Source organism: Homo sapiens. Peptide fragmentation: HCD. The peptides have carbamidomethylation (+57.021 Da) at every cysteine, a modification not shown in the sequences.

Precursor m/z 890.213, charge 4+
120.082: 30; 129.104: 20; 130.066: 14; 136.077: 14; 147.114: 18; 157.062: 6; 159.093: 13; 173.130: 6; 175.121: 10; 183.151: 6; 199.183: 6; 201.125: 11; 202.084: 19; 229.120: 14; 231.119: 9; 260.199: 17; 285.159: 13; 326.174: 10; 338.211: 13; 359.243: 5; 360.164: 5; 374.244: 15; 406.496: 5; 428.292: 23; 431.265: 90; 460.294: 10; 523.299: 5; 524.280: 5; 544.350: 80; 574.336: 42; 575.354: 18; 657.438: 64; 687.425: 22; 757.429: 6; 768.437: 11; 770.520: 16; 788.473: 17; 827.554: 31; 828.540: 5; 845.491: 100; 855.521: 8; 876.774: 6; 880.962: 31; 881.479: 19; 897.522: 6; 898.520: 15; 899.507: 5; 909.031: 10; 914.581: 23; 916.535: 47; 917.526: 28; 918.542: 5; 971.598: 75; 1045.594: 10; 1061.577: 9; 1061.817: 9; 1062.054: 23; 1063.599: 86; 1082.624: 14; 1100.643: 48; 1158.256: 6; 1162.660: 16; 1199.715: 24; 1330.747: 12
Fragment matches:
147.114  y1 +K
260.199  y2 +L
374.244  y3 +N
431.265  y4 +G
544.350  y5 +L
657.438  y6 +L
770.520  y7 +L
914.581  y9 +SG
971.598  y10 +G
1100.643  y11 +E
1199.715  y12 +V
1330.747  y13 +M
129.104  y1-H2O
1082.624  y11-H2O
202.084  int GSG
285.159  int LGN
326.174  int PLD
360.164  int MVE
120.082  Imm-F
Putative peptide: NVQMLFSNPLDEPVRDCVLMVEGSGLLLGNLK (0.90)
Mods: only the fixed ones | Calculated monoisotopic mass: 3556.8092 Da | Species: Homo sapiens | Precursor neutral mass: 3556.823 Da